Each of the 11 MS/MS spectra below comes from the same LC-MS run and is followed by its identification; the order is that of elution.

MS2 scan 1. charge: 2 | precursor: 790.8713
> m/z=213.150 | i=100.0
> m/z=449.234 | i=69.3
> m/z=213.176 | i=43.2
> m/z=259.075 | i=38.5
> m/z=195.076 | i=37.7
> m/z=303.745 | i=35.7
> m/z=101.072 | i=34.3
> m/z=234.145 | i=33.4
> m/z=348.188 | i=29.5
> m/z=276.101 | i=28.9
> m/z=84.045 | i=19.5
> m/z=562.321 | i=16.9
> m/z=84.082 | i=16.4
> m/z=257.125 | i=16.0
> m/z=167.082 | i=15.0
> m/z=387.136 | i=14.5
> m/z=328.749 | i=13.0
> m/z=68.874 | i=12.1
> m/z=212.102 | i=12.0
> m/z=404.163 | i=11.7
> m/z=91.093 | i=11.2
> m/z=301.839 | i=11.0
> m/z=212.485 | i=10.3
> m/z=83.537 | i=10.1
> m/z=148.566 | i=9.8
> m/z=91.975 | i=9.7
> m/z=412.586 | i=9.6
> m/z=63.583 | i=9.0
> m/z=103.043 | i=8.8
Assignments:
- y4, 449.234
- b2-NH3, 259.075
- a1, 101.072
- y2, 234.145
- y3, 348.188
- b2, 276.101
- Imm-Q-NH3, 84.045
- y5, 562.321
- Imm-K-NH3, 84.082
- internal-QQ, 257.125
- b3-NH3, 387.136
- b2-CH4SO, 212.102
- b3, 404.163
Suggested sequence: QM(+15.99)QQNSTNAITNSK, probability 0.90

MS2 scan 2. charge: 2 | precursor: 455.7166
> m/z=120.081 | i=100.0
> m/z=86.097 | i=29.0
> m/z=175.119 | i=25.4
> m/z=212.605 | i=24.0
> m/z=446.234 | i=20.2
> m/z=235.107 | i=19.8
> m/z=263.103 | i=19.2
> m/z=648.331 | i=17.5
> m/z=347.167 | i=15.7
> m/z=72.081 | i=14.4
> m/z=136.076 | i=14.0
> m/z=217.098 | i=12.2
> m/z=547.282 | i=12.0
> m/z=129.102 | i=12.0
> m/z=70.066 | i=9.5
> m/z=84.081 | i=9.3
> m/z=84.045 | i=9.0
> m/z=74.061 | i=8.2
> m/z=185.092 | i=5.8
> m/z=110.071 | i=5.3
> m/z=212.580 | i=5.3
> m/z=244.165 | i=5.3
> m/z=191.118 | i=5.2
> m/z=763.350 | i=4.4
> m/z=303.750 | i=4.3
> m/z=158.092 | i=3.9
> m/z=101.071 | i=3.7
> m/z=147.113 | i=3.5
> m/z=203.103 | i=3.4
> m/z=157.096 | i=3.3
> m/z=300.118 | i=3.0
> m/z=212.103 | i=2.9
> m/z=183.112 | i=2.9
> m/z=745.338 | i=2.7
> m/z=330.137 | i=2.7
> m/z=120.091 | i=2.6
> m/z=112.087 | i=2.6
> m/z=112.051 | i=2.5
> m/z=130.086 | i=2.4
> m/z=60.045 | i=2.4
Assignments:
- Imm-F, 120.081
- y1, 175.119
- y4, 446.234
- a2, 235.107
- b2, 263.103
- y6, 648.331
- y3, 347.167
- Imm-V, 72.081
- y5, 547.282
- internal-VG-CO, 129.102
- Imm-T, 74.061
- internal-TT-H2O, 185.092
- y7, 763.350
- y1-NH3, 158.092
- internal-TT, 203.103
- internal-VG, 157.096
- y7-H2O, 745.338
- y3-NH3, 330.137
- Imm-R-NH3, 112.087
Suggested sequence: FDTTVGDR, probability 0.99

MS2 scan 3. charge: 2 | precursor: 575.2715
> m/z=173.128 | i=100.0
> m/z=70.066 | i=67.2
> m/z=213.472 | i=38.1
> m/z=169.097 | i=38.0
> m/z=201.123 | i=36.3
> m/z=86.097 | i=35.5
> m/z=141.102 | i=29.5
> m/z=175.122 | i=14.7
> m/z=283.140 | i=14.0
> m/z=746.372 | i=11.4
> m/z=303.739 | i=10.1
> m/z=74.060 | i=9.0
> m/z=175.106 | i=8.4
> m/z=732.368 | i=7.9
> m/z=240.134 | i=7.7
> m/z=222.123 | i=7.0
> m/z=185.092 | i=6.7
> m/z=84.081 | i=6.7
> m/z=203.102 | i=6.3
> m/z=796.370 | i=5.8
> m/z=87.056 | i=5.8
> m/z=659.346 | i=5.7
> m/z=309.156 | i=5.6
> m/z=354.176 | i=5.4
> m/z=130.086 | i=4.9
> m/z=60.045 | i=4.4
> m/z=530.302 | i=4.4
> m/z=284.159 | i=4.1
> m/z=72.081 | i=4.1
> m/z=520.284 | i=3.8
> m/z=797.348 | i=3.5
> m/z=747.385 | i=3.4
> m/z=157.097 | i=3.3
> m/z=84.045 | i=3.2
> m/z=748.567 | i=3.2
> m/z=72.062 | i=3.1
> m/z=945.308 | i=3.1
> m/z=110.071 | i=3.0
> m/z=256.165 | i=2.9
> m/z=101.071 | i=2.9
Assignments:
- Imm-P, 70.066
- b2, 169.097
- a2, 141.102
- y1, 175.122
- internal-PAN, 283.140
- y6-CH4SO, 732.368
- b3, 240.134
- b3-H2O, 222.123
- y6, 796.370
- Imm-N, 87.056
- b4, 354.176
- Imm-V, 72.081
- y4-CH4SO, 520.284
Suggested sequence: APANPDM(+15.99)VYR, probability 0.90

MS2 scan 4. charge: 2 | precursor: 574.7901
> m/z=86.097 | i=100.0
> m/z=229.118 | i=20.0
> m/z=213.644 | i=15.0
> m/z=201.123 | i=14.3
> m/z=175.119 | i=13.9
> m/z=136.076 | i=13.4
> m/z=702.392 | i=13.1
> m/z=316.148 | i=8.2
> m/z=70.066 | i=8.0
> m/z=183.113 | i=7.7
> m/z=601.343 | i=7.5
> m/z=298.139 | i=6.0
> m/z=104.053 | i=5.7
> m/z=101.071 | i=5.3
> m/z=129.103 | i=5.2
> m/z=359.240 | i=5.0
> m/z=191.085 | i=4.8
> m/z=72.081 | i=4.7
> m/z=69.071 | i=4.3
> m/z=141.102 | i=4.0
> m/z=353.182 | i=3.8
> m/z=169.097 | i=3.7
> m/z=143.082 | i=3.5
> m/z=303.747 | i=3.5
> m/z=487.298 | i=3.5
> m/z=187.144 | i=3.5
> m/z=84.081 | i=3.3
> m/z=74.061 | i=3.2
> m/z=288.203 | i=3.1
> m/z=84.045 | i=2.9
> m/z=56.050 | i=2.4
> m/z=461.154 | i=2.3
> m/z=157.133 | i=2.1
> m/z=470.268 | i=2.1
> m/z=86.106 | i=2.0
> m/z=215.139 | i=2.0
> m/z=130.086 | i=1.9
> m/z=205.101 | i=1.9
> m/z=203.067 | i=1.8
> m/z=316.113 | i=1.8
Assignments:
- Imm-L/I, 86.097
- b2, 229.118
- a2, 201.123
- y1, 175.119
- y6, 702.392
- b3, 316.148
- y5, 601.343
- b3-H2O, 298.139
- Imm-M, 104.053
- Imm-Q, 101.071
- y3, 359.240
- y4, 487.298
- Imm-T, 74.061
- y2, 288.203
- Imm-Q-NH3, 84.045
- y4-NH3, 470.268
- internal-DS, 203.067
Suggested sequence: IDSMTNQAIR, probability 0.99

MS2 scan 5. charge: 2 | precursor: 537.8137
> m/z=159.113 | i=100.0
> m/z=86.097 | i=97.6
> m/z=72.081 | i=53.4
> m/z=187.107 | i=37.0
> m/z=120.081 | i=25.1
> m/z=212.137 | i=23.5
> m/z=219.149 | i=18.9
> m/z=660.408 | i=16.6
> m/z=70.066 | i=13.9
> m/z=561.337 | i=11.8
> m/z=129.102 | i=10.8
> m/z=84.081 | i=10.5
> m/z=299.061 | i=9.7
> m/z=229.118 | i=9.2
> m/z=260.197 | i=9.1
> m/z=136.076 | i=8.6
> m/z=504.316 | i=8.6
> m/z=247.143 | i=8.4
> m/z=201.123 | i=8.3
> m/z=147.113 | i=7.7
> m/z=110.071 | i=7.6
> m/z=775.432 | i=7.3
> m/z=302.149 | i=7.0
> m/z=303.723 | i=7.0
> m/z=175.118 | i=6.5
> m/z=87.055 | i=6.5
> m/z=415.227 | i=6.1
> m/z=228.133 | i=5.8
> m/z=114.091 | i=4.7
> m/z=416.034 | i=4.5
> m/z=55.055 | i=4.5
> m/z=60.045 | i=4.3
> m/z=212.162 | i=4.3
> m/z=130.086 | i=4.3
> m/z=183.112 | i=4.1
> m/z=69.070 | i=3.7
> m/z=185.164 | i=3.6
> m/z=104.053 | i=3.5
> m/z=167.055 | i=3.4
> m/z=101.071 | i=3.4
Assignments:
- a2, 159.113
- Imm-L/I, 86.097
- Imm-V, 72.081
- b2, 187.107
- Imm-F, 120.081
- y6, 660.408
- Imm-P, 70.066
- y5, 561.337
- y1-H2O, 129.102
- Imm-K-NH3, 84.081
- internal-ID, 229.118
- y2, 260.197
- y4, 504.316
- internal-ID-CO, 201.123
- y1, 147.113
- y7, 775.432
- internal-GPF, 302.149
- b4, 415.227
- a1, 60.045
- y1-NH3, 130.086
Suggested sequence: SVIDVGPFLK, probability 0.99

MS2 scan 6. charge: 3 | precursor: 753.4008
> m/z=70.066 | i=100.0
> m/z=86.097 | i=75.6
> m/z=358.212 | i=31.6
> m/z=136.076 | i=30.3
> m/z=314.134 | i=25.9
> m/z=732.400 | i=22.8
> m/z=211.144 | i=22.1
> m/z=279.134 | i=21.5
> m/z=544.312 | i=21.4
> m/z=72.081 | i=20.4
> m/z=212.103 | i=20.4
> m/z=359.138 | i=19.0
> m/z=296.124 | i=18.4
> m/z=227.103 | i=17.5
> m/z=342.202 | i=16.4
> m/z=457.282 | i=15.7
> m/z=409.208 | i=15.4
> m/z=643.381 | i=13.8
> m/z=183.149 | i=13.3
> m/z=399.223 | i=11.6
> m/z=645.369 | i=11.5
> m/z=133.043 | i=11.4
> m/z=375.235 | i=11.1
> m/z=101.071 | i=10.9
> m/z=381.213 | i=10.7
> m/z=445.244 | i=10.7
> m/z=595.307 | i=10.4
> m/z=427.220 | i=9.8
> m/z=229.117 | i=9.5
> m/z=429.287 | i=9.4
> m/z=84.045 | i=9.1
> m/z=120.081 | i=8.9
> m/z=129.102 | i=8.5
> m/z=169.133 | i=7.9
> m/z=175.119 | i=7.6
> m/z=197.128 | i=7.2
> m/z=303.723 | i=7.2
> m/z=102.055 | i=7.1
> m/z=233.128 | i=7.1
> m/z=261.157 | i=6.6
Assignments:
- Imm-P, 70.066
- Imm-L/I, 86.097
- y3-NH3, 358.212
- internal-PES, 314.134
- y7, 732.400
- internal-PL, 211.144
- b5, 544.312
- Imm-V, 72.081
- internal-PN, 212.103
- internal-PNM(+15.99), 359.138
- internal-PES-H2O, 296.124
- internal-PE, 227.103
- y4-NH3, 457.282
- b6, 643.381
- internal-PL-CO, 183.149
- y6, 645.369
- y3, 375.235
- internal-SPLF, 445.244
- y11++, 595.307
- internal-PESI, 427.220
- Imm-E-H2O, 84.045
- Imm-F, 120.081
- internal-VP-CO, 169.133
- y1, 175.119
- internal-VP, 197.128
- Imm-E, 102.055
Suggested sequence: VSPLFVPESIPNM(+15.99)VSGNVSLR, probability 0.90

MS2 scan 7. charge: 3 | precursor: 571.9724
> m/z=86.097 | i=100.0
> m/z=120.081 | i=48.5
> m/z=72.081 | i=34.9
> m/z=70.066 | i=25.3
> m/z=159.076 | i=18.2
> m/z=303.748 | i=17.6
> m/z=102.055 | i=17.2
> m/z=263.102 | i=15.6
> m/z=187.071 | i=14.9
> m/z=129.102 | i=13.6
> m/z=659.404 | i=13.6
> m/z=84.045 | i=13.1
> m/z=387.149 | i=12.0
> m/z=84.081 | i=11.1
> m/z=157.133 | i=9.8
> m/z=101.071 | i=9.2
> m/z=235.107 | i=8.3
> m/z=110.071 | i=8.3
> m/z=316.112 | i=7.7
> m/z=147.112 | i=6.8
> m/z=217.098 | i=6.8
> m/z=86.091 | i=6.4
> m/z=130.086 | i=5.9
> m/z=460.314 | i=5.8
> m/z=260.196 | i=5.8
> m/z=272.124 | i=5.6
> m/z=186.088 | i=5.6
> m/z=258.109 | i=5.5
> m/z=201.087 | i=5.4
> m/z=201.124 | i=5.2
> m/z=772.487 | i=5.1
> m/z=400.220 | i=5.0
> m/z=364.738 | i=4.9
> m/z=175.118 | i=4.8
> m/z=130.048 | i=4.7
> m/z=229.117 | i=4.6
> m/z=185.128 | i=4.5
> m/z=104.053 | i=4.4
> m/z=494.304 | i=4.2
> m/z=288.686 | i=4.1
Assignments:
- Imm-L/I, 86.097
- a2, 159.076
- Imm-E, 102.055
- b2, 187.071
- y1-H2O, 129.102
- y6, 659.404
- Imm-E-H2O, 84.045
- b4, 387.149
- Imm-K-NH3, 84.081
- Imm-Q, 101.071
- b3, 316.112
- y1, 147.112
- y1-NH3, 130.086
- y4, 460.314
- y2, 260.196
- internal-AEA, 272.124
- internal-GEA, 258.109
- y7, 772.487
- internal-IAQS, 400.220
Suggested sequence: DAEALGQGEAIAQSILK, probability 0.99

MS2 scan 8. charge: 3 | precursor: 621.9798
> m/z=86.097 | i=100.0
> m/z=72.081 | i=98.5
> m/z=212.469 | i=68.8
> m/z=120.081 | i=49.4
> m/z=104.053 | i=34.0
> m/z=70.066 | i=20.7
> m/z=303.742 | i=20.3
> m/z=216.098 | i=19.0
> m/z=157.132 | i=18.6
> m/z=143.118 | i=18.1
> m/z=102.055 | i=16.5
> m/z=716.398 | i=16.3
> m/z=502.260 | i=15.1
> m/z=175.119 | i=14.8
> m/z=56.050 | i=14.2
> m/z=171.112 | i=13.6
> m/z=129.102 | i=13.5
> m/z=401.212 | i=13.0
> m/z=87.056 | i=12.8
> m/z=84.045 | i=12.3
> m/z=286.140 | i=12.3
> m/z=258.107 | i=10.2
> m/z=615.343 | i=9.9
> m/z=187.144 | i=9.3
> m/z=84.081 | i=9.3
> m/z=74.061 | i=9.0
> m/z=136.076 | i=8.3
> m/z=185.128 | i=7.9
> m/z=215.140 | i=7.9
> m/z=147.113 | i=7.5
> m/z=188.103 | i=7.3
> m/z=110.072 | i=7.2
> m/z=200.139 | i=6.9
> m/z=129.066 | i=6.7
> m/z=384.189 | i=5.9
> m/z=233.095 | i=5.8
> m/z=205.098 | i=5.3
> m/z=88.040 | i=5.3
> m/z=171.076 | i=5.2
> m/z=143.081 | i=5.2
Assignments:
- Imm-L/I, 86.097
- Imm-V, 72.081
- Imm-F, 120.081
- Imm-M, 104.053
- Imm-P, 70.066
- b2, 216.098
- Imm-E, 102.055
- y6, 716.398
- y4, 502.260
- y1, 175.119
- y3, 401.212
- a1, 87.056
- Imm-E-H2O, 84.045
- internal-IDG, 286.140
- y5, 615.343
- internal-TI-CO, 187.144
- Imm-T, 74.061
- internal-TI, 215.140
- a2, 188.103
- y3-NH3, 384.189
- internal-MT, 233.095
- internal-FG, 205.098
- Imm-D, 88.040
Suggested sequence: NTNIDGVFGVMTITPER, probability 0.90

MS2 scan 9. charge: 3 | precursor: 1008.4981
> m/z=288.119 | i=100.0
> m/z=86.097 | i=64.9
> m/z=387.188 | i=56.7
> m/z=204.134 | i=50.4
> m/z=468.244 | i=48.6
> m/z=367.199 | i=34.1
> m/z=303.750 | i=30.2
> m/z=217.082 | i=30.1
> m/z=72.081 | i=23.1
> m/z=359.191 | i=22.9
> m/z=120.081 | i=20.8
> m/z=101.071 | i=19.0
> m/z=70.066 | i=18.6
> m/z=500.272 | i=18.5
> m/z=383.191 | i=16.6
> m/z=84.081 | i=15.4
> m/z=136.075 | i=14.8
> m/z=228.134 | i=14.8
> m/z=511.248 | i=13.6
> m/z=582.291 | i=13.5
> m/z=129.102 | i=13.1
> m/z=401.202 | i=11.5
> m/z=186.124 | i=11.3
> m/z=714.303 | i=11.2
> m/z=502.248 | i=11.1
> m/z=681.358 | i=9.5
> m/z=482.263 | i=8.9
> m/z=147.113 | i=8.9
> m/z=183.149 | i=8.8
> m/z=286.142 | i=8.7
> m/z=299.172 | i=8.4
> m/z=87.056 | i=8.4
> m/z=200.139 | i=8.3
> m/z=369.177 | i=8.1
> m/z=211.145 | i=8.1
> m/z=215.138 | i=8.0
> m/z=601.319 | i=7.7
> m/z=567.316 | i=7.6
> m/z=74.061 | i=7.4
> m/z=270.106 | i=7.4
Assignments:
- b3, 288.119
- Imm-L/I, 86.097
- b4, 387.188
- y2, 204.134
- y4, 468.244
- y3, 367.199
- b2, 217.082
- Imm-V, 72.081
- a4, 359.191
- Imm-F, 120.081
- Imm-Q, 101.071
- Imm-P, 70.066
- b5, 500.272
- internal-PLGD, 383.191
- Imm-K-NH3, 84.081
- Imm-Y, 136.075
- internal-NL, 228.134
- internal-PLGDQ, 511.248
- internal-PLGDQA, 582.291
- y1-H2O, 129.102
- y2-H2O, 186.124
- y6, 681.358
- b5-H2O, 482.263
- y1, 147.113
- internal-LP-CO, 183.149
- internal-DAV, 286.142
- internal-ANL, 299.172
- Imm-N, 87.056
- internal-NL-CO, 200.139
- b4-H2O, 369.177
- internal-LP, 211.145
- internal-LT, 215.138
- b6, 601.319
- y5, 567.316
- y1++, 74.061
- b3-H2O, 270.106
Suggested sequence: TDAVLTGDNLPLGDQANLAFMNANVTYGK, probability 0.90

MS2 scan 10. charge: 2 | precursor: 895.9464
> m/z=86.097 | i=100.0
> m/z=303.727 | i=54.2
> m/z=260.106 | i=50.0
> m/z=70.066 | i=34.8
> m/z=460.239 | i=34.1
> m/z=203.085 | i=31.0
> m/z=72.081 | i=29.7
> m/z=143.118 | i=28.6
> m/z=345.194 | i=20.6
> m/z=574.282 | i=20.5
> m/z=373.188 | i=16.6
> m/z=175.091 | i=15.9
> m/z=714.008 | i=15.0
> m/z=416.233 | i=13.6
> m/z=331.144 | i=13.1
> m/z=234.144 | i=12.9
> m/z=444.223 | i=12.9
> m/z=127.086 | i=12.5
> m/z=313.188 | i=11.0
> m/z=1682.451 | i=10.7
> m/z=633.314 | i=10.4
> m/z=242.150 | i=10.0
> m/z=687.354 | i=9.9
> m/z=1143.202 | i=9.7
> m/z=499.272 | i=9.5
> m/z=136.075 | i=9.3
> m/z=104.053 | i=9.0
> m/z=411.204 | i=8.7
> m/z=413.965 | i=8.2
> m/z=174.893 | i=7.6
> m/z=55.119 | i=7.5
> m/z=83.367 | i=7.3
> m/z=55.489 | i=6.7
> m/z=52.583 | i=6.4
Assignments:
- Imm-L/I, 86.097
- b3, 260.106
- Imm-P, 70.066
- y4, 460.239
- b2, 203.085
- a4, 345.194
- y5, 574.282
- b4, 373.188
- a2, 175.091
- a5, 416.233
- y2, 234.144
- b5, 444.223
- internal-GIA, 242.150
- y6, 687.354
- Imm-M, 104.053
Suggested sequence: AMGIAMFGPIDINPESK, probability 0.99

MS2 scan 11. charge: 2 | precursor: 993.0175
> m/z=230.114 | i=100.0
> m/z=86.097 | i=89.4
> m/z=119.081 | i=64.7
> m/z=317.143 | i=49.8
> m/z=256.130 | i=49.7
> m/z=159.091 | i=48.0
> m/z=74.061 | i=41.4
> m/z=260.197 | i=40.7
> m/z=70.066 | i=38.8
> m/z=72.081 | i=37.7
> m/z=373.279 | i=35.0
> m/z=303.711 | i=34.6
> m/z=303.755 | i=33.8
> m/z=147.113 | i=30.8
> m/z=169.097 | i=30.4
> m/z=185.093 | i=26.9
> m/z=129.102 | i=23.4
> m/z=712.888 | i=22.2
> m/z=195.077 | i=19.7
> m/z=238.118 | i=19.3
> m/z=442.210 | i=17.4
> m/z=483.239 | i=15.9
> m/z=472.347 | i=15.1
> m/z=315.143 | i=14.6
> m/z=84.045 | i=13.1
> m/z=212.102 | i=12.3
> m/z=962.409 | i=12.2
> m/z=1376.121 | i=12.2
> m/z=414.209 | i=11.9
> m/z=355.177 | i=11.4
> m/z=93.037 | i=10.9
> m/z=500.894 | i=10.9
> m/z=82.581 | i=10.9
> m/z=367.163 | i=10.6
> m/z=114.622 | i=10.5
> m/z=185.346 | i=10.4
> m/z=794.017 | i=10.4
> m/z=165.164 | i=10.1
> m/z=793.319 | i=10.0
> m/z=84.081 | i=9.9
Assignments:
- b2, 230.114
- Imm-L/I, 86.097
- b3, 317.143
- internal-SPA, 256.130
- Imm-W, 159.091
- a1, 74.061
- y2, 260.197
- Imm-P, 70.066
- Imm-V, 72.081
- y3, 373.279
- y1, 147.113
- internal-PA, 169.097
- internal-SP, 185.093
- y1-H2O, 129.102
- internal-SPA-H2O, 238.118
- internal-SPAW, 442.210
- y4, 472.347
- internal-WQ, 315.143
- Imm-E-H2O, 84.045
- b2-H2O, 212.102
- internal-PAW, 355.177
- Imm-K-NH3, 84.081
Suggested sequence: TQSPAWQEVEEDIVILK, probability 0.90

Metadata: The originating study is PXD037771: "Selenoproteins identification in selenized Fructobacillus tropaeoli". This one is from Fructobacillus tropaeoli. Recorded for this sample: strain: CRL 2034; material: cell-free extract; medium: MRSf; time: 24 h growth; extract: size-exclusion chromatography selenium peak fraction, trypsin digest. The digesting enzyme was trypsin. Instrument: Q Exactive HF (fragmentation by HCD).